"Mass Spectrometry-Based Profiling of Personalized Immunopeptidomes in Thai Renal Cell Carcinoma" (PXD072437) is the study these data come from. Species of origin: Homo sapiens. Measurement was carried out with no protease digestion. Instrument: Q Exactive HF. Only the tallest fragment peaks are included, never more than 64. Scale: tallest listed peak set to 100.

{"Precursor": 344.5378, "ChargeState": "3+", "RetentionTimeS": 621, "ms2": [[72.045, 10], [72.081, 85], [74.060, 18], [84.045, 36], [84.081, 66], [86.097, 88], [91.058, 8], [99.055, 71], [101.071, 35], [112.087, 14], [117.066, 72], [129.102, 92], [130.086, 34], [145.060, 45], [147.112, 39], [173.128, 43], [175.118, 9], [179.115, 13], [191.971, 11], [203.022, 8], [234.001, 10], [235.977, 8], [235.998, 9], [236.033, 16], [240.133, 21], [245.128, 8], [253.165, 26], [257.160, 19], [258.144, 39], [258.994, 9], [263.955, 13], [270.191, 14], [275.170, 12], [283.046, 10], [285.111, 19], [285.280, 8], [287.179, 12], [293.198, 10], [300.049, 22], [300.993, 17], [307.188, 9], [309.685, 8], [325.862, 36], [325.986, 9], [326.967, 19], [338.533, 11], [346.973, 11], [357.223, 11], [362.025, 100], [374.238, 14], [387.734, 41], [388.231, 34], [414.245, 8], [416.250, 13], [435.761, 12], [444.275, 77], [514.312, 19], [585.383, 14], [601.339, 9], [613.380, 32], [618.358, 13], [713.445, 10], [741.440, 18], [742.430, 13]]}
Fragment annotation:
147.112 → y1
74.060 → y1^2
275.170 → y2
374.238 → y3
618.358 → y5
309.685 → y5^2
387.734 → y6^2
444.275 → y7^2
145.060 → b2
258.144 → b3
414.245 → b4
129.102 → y1-H2O
130.086 → y1-NH3
257.160 → y2-H2O
435.761 → y7-NH3^2
240.133 → b3-H2O
117.066 → a2
338.533 → parent-H2O^3
357.223 → internal-SLR
514.312 → internal-LRPF
72.081 → immonium V
84.045 → immonium Q-NH3
84.081 → immonium K-NH3
86.097 → immonium L/I
101.071 → immonium Q
112.087 → immonium R-NH3
ID: GSLRPFVQK (prob. 99%)
Modifications: none
Chemical formula: C47H78N14O12
Mass error: -0.8 ppm
Explained intensity: 57%
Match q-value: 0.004
From protein: Beta/gamma crystallin domain-containing protein 1 (CRYBG1, Q9Y4K1)
Location: 1986-1994
Organism: Homo sapiens
Measured neutral mass: 1030.592 Da
Residues the ladder does not order: G1-S2, P5-F6